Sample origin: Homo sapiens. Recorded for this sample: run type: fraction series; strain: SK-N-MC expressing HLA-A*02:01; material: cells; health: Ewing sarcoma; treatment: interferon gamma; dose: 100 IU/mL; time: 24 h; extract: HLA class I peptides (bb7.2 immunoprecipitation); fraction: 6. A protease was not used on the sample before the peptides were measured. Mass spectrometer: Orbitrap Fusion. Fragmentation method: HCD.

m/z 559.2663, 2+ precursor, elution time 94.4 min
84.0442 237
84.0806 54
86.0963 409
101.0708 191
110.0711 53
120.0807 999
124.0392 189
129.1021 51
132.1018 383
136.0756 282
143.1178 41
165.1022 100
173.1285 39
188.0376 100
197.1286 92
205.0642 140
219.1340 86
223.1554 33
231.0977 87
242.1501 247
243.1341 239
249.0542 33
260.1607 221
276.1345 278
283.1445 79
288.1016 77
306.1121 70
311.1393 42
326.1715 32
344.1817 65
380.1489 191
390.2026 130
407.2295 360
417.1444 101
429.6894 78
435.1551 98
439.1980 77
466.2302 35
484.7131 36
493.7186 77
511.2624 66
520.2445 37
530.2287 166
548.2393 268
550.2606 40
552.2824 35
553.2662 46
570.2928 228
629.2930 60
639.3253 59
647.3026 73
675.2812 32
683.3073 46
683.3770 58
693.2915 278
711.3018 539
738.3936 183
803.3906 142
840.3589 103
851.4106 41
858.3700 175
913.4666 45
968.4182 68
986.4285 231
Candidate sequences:
1. GM[Oxidation]TELYFQL	confident
PTMs: oxidation on M2
Monoisotopic mass: 1116.5161 Da
Matched intensity: 80%
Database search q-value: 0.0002
Protein match: DNA-dependent protein kinase catalytic subunit (PRKDC, P78527)
Observed mass: 1116.518 Da
Residues the ladder does not order: G1-M2
Fragment matches:
84.0442 237 immonium E-18
84.0806 54 none
86.0963 409 immonium L/I
101.0708 191 immonium Q
110.0711 53 none
120.0807 999 immonium F
124.0392 189 none
129.1021 51 none
132.1018 383 y1
136.0756 282 immonium Y
143.1178 41 none
165.1022 100 none
173.1285 39 none
188.0376 100 none
197.1286 92 none
205.0642 140 b2
219.1340 86 none
223.1554 33 none
231.0977 87 int TE
242.1501 247 y2-18
243.1341 239 y2-17
249.0542 33 none
260.1607 221 y2
276.1345 278 int FQ
283.1445 79 int YF-28
288.1016 77 b3-18
306.1121 70 b3
311.1393 42 int YF
326.1715 32 int TEL-18
344.1817 65 int TEL
380.1489 191 none
390.2026 130 y3-17
407.2295 360 y3
417.1444 101 b4-18
429.6894 78 none
435.1551 98 b4
439.1980 77 int YFQ
466.2302 35 none
484.7131 36 none
493.7186 77 none
511.2624 66 none
520.2445 37 a5
530.2287 166 b5-18
548.2393 268 b5
550.2606 40 parent-18(2+)
552.2824 35 y4-18
553.2662 46 y4-17
570.2928 228 y4
629.2930 60 none
639.3253 59 none
647.3026 73 b6-64
675.2812 32 none
683.3073 46 a6
683.3770 58 y5
693.2915 278 b6-18
711.3018 539 b6
738.3936 183 none
803.3906 142 none
840.3589 103 b7-18
851.4106 41 none
858.3700 175 b7
913.4666 45 y7
968.4182 68 b8-18
986.4285 231 b8